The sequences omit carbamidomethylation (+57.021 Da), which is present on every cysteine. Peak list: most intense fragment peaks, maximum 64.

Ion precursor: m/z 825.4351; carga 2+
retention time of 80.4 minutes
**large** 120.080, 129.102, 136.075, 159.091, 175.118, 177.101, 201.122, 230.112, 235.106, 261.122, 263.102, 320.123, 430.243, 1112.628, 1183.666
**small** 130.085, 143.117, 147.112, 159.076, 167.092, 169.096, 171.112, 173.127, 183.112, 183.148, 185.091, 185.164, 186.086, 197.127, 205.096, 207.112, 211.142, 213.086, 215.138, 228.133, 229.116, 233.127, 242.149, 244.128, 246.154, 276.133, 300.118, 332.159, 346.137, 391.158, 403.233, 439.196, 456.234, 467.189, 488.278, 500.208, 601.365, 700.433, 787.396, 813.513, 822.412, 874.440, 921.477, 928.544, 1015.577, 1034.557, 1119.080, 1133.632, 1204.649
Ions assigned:
| m/z | ion |
|---|---|
| 120.08 | Imm-F |
| 1112.63 | y10 |
| 320.12 | b3 |
| 175.12 | y1 |
| 263.10 | b2 |
| 235.11 | a2 |
| 1183.67 | y11 |
| 201.12 | int DI-CO |
| 177.10 | int FG-CO |
| 205.10 | int FG |
| 246.15 | y2 |
| 276.13 | int GFA |
| 813.51 | y7 |
| 439.20 | a4 |
| 300.12 | int PSD |
| 1015.58 | y9 |
| 700.43 | y6 |
| 467.19 | b4 |
| 169.10 | int AP |
| 229.12 | int DI |
| 601.37 | y5 |
| 928.54 | y8 |
| 185.09 | int PS |
| 488.28 | y4 |
Candidates, best first: {"DFGFAPSDIVILEAR": "90%"}
Mods: none
Formula: C76H116N18O23
Mass error: +5.8 ppm
Explained intensity: 55%
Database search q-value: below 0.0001
From protein: Amine oxidase domain-containing protein (PTTT1_LOCUS43880, A0A8J9TBP5)
Taxon: Phaeodactylum tricornutum

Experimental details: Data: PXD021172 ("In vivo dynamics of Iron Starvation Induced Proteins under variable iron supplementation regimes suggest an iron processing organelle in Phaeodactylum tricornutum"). The analysed material came from Phaeodactylum tricornutum. The sample: material: cells. Enzyme: trypsin. MS used: Q Exactive Plus.